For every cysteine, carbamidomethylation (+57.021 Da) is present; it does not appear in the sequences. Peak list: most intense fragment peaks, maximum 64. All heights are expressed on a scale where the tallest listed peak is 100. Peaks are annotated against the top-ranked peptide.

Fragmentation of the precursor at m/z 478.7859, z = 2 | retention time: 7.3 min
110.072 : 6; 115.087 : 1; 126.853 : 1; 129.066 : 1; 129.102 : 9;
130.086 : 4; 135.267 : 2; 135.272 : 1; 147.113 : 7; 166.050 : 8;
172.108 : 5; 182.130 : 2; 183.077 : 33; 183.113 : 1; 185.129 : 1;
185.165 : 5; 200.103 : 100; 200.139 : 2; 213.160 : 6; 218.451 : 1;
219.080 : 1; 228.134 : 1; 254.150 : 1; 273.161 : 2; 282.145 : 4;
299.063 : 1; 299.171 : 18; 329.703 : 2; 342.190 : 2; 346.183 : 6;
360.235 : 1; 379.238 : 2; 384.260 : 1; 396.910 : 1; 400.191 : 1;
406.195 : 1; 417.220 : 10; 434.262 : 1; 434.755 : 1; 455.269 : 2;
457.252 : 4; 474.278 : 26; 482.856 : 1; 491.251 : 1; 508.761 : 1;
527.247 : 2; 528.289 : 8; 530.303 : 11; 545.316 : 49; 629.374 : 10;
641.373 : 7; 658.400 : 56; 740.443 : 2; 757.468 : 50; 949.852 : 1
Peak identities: {"internal AG": 129.066, "y1-H2O": 129.102, "y1-NH3": 130.086, "y1": 147.113, "a2": 172.108, "b2-NH3": 183.077, "internal LA": 185.129, "internal VL-CO": 185.165, "b2": 200.103, "internal QV-CO": 200.139, "internal VL": 213.160, "internal QV": 228.134, "y6^2": 273.161, "b3-NH3": 282.145, "b3": 299.171, "y7^2": 329.703, "internal AGGR": 342.190, "y3": 360.235, "y8^2": 379.238, "y9-NH3^2": 434.755, "y5-NH3": 457.252, "y5": 474.278, "y6-NH3": 528.289, "y6": 545.316, "y7-NH3": 641.373, "y7": 658.400, "y8-NH3": 740.443, "y8": 757.468}
Best match: AQVLAGGRGK, confident
Modifications: none | Chemical formula: C40H73N15O12 | Calculated monoisotopic mass: 955.5563 Da | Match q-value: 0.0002 | Protein: Succinate--CoA ligase [ADP-forming] subunit beta, mitochondrial (Sucla2, Q9Z2I9) | Protein positions: 99-108 | Observed mass: 955.557 Da

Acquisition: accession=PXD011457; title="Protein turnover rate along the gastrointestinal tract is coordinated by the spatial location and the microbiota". The sample was taken from Mus musculus. The proteins underwent trypsin digestion. Ions fragmented via HCD.